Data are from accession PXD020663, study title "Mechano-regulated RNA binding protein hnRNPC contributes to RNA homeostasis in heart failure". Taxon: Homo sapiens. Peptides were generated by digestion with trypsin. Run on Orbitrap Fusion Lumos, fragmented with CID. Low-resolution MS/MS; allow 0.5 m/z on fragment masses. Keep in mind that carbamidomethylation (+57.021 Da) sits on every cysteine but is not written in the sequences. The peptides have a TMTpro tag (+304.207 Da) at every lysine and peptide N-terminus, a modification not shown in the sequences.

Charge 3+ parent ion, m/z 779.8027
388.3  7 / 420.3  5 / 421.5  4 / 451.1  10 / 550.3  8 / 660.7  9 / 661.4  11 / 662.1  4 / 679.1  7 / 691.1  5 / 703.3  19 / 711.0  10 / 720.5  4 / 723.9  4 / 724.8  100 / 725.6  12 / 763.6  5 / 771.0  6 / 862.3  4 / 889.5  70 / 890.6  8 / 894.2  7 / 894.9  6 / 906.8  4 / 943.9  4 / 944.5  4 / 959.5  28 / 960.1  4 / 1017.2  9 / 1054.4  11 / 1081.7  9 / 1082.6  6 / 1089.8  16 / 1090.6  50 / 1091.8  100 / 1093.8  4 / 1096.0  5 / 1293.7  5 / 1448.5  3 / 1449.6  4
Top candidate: DSALSTHKPIEVK [very strong, 99%]
Mods: only the fixed ones
Molecular formula: C86[13C]21H180N20[15N]6O30
Theoretical neutral mass: 2336.3885 Da
Error: -1.0 ppm
Bond coverage: 7 of 12
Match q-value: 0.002
Neutral mass: 2336.386 Da
Fragment annotation:
451.1  y1
550.3  y2
661.4  y6(2+)
662.1  y3-NH3
679.1  y3
691.1  b4
724.8  b8(2+)
889.5  y5
890.6  y5+i
894.2  b11(2+)
943.9  b12(2+)
959.5  y12(2+)
1448.5  b8
1449.6  b8+i